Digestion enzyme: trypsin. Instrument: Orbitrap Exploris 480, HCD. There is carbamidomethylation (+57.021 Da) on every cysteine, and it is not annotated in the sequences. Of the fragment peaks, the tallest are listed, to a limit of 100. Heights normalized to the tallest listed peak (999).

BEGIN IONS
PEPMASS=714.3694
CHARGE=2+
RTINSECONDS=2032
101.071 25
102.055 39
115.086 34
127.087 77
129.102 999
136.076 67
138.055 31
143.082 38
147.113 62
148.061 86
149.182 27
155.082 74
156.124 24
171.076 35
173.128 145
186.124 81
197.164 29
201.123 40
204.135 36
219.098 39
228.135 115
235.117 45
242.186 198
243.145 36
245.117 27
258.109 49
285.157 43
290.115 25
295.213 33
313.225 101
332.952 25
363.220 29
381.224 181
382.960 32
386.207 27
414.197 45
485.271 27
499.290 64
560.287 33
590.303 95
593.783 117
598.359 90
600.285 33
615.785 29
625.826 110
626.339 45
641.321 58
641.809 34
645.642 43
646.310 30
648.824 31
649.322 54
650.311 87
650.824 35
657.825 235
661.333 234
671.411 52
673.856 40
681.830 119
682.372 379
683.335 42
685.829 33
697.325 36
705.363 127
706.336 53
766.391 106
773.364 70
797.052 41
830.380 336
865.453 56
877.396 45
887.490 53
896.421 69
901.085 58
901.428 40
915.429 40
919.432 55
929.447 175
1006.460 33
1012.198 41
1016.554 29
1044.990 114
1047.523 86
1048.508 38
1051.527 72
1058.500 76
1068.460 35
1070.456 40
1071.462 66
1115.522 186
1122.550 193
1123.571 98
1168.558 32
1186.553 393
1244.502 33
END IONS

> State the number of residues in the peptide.
14 residues long.

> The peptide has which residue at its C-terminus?
K, lysine.

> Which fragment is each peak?
y1 +K (147.113); y3 +PH (381.224); y7 (773.364); y8 +G (830.380); y9 +V (929.447); y10 +E (1058.500); y11 +G (1115.522); y12 +A (1186.553); y12^2 (593.783); y13^2 +K (657.825); b2 +IK (242.186); b3 +A (313.225); b5 +GE (499.290); b6 +V (598.359); b11 (1047.523); b13^2 +PH (641.321); y1-H2O (129.102); y8-CH4SO (766.391); y9-CH4SO (865.453); y11-CH4SO (1051.527); y12-H2O (1168.558); y13-CH4SO^2 (625.826); y13-H2O^2 (648.824); y13-NH3^2 (649.322); b3-H2O (295.213); precursor-CH4SO^2 (682.372); precursor-H2O^2 (705.363); internal-AGE (258.109); internal-KAGE (386.207); immonium E (102.055)

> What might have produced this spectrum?
IKAGEVGSSAM(+15.99)PHK (0.99)

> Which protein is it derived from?
Adenylosuccinate lyase (BT_3871, Q8A100, Bacteroides thetaiotaomicron), residues 288 to 301 (shared; other genes: 5).

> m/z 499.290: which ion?
At m/z 499.290: b5, corresponding to the first 5 residues (IKAGE), charge 1+.

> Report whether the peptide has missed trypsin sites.
After K2; 1 in total.